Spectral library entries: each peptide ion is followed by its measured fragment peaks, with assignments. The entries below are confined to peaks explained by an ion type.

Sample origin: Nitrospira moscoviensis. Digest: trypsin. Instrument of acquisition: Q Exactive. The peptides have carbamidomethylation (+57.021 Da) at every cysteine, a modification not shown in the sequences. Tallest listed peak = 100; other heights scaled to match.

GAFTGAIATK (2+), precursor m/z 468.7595
84.081:25 = immonium K-NH3
86.097:59 = immonium L/I
101.071:21 = a2
120.080:100 = immonium F
129.065:11 = b2
129.102:28 = y1-H2O
130.086:17 = y1-NH3
147.112:25 = y1
230.113:6 = int TGA
248.159:10 = y2
319.197:12 = y3
560.334:15 = y6
661.385:11 = y7
Probability correct: 99%

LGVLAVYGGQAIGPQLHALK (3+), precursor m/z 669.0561
143.117:13 = a2
147.112:12 = y1
171.112:48 = b2
242.147:16 = int AIG
243.107:14 = int GGQ
270.180:74 = b3
283.139:9 = int GPQ
284.196:29 = int VLA
313.222:13 = y3-H2O
314.146:24 = int GGQA
322.187:11 = int LHA
331.234:11 = y3
341.217:29 = int GVLA
406.169:15 = int YGGQ
454.303:18 = b5
468.293:32 = y4
581.375:12 = y5
806.488:44 = y7
863.506:100 = y8
976.581:39 = y9
1047.624:22 = y10
1289.731:17 = y13
1452.809:17 = y14
Probability correct: 99%

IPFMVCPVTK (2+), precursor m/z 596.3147
84.081:10 = immonium K-NH3
86.097:58 = immonium L/I
104.053:20 = immonium M
120.080:42 = immonium F
129.102:22 = y1-H2O
130.086:5 = y1-NH3
133.043:4 = immonium C(cam)
147.112:14 = y1
169.133:4 = int PV-CO
183.149:12 = a2
197.128:3 = int PV
211.143:11 = b2
217.135:100 = int PF-CO
245.128:41 = int PF
248.159:12 = y2
260.103:3 = int VC
298.175:3 = int PVT
357.158:8 = int VCP
376.167:11 = int PFM
391.144:3 = int MVC
444.281:34 = y4
458.205:3 = int CPVT
475.235:6 = int PFMV
539.770:9 = y9++
604.307:16 = y5
703.378:17 = y6
834.420:29 = y7
981.485:20 = y8
Probability correct: 99%